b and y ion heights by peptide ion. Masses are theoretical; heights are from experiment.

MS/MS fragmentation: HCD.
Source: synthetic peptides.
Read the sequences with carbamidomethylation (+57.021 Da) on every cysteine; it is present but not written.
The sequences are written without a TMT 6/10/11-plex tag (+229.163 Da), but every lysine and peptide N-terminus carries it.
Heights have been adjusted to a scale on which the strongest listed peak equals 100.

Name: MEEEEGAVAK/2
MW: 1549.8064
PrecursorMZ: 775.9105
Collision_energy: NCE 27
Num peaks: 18
361.211 50 b1
376.276 98 y1
447.313 100 y2
490.253 64 b2
546.381 48 y3
617.418 35 y4
619.296 44 b3
674.440 88 y5
748.339 59 b4
803.482 53 y6
877.381 60 b5
932.525 34 y7
934.403 16 b6
1005.440 50 b7
1061.568 41 y8
1104.508 55 b8
1175.545 44 b9
1190.610 36 y9

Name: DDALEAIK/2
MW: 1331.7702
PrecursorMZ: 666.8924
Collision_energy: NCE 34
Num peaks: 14
345.197 37 b1
376.276 76 y1
460.224 100 b2
489.360 27 y2
531.261 37 b3
560.397 54 y3
644.345 44 b4
689.440 41 y4
773.388 67 b5
802.524 24 y5
844.425 63 b6
873.561 55 y6
957.509 42 b7
988.588 22 y7

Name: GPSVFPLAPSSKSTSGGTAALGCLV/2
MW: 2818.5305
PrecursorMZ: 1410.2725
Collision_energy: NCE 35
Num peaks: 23
287.192 17 b1
384.244 3 b2
471.276 28 b3
570.345 88 b4
717.413 100 b5
813.985 11 b12^2
814.466 11 b6
857.501 6 b13^2
908.024 8 b14^2
927.550 38 b7
951.540 9 b15^2
980.051 5 b16^2
998.587 54 b8
1008.562 11 b17^2
1059.086 23 b18^2
1094.604 32 b19^2
1130.123 46 b20^2
1182.672 4 b10
1186.665 25 b21^2
1215.176 9 b22^2
1295.191 17 b23^2
1351.733 4 b24^2
1821.958 10 y17